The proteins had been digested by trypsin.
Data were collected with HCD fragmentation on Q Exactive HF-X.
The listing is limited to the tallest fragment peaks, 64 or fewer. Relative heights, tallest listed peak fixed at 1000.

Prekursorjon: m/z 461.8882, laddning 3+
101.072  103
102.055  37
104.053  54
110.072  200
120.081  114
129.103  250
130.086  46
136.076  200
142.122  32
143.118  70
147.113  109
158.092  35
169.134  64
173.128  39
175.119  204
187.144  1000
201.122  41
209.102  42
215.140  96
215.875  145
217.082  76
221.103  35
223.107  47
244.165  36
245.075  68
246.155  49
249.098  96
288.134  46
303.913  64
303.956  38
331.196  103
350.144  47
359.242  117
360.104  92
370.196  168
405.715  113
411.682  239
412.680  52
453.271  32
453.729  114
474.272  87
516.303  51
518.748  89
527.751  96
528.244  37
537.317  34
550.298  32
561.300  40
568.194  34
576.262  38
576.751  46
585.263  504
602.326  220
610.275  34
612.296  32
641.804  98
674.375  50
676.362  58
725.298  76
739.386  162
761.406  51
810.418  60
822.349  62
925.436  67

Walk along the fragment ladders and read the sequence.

Precursor neutral mass is 1382.643 Da (m/z 461.8882, charge state 3+).

Series: y; read from: C-terminus; start: water plus a proton (19.018):
y1 175.119: +156.101 = R
y2 246.155: +71.036 = A
y3 359.242: +113.087 = L/I
y4 474.272: +115.030 = D
y5 602.326: +128.054 = Q
y6 739.386: +137.060 = H
y7 810.418: +71.032 = A
y8 925.436: +115.018 = D
The last y ion falls 458.21 short of MH+, which corresponds to a gap of unknown composition

These singly charged ions give only part of the sequence: [458.21 Da]DAHQDLAR. L = Leu or Ile.

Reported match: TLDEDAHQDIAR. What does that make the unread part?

458.21: TLDE, 458.201 by calculation
Calculated mass 1382.643 Da; observed 1382.643 Da.

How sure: 99%
Explained peaks:
187.144 a(2)
585.263 y(10)++
602.326 y(5)
175.119 y(1)
110.072 imm. H
370.196 y(6)++
739.386 y(6)
359.242 y(3)
405.715 y(7)++
101.072 imm. Q
641.804 y(11)++
215.140 b(2)
527.751 y(9)++
360.104 int(DED)
518.748 y(9)-H2O++
474.272 y(4)
217.082 int(DE-CO)
245.075 int(DE)
925.436 y(8)
810.418 y(7)
246.155 y(2)
576.751 y(10)-NH3++
209.102 int(AH)
576.262 y(10)-H2O++
102.055 imm. E
158.092 y(1)-NH3